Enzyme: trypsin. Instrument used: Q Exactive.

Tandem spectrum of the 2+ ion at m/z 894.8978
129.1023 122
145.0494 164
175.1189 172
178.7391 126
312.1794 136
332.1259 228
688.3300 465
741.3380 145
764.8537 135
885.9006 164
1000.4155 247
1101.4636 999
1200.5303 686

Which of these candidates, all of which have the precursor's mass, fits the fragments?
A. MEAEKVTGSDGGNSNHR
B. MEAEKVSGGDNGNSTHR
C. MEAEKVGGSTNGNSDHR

Answer: A

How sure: 99%
What each peak is:
175.12 y1
312.18 y2
741.34 y7
1000.42 y10
1101.46 y11
1200.53 y12
764.85 y15++
332.13 b3
688.33 b6